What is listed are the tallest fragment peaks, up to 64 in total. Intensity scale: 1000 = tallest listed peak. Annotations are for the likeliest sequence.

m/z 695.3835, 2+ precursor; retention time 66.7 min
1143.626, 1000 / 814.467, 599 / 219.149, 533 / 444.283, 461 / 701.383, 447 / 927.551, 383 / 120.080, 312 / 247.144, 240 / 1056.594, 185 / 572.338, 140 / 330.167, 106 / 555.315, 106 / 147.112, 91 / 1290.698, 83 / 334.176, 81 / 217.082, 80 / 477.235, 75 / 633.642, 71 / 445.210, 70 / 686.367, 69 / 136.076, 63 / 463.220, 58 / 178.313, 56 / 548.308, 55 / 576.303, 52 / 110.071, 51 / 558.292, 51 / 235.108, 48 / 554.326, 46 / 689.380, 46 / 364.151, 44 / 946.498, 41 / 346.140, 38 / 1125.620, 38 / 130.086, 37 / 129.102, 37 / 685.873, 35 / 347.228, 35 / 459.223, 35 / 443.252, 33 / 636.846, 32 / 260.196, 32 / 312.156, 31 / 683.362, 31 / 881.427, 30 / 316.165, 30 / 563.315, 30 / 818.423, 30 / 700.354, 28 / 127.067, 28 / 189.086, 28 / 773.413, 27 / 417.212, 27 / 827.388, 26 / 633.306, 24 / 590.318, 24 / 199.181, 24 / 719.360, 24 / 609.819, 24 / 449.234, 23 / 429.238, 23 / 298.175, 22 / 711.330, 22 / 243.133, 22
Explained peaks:
| m/z | ion |
|---|---|
| 147.112 | y1 |
| 260.196 | y2 |
| 347.228 | y3 |
| 444.283 | y4 |
| 572.338 | y5 |
| 701.383 | y6 |
| 814.467 | y7 |
| 927.551 | y8 |
| 1056.594 | y9 |
| 1143.626 | y10 |
| 1290.698 | y11 |
| 247.144 | b2 |
| 334.176 | b3 |
| 463.220 | b4 |
| 576.303 | b5 |
| 689.380 | b6 |
| 818.423 | b7 |
| 946.498 | b8 |
| 129.102 | y1-H2O |
| 130.086 | y1-NH3 |
| 554.326 | y5-H2O |
| 555.315 | y5-NH3 |
| 1125.620 | y10-H2O |
| 563.315 | y10-H2O^2 |
| 636.846 | y11-H2O^2 |
| 316.165 | b3-H2O |
| 445.210 | b4-H2O |
| 558.292 | b5-H2O |
| 219.149 | a2 |
| 548.308 | a5 |
| 189.086 | internal-SE-CO |
| 217.082 | internal-SE |
| 235.108 | internal-FS |
| 243.133 | internal-EL |
| 298.175 | internal-PSI |
| 312.156 | internal-SEL-H2O |
| 330.167 | internal-SEL |
| 346.140 | internal-FSE-H2O |
| 364.151 | internal-FSE |
| 443.252 | internal-SELL |
| 477.235 | internal-FSEL |
| 120.080 | immonium F |
Best match: VFSELLEQPSIK
Confidence: 99%
Formula: C64H104N14O20 | Calculated monoisotopic mass: 1388.7551 Da | Mass error: -1.9 ppm | Intensity explained: 89% | Cleavages seen: 11 of 11 | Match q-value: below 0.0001 | Neutral mass: 1388.752 Da | Order not shown by the fragments: none

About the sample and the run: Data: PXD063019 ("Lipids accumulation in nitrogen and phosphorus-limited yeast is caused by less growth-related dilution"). Species listed for the study: Yarrowia lipolytica and Rhodotorula toruloides. Experimental condition: strain: IFO0880; material: cells; method: label-free data-dependent acquisition, Orbitrap Fusion Lumos. Enzyme: trypsin. Precursor fragmentation: HCD.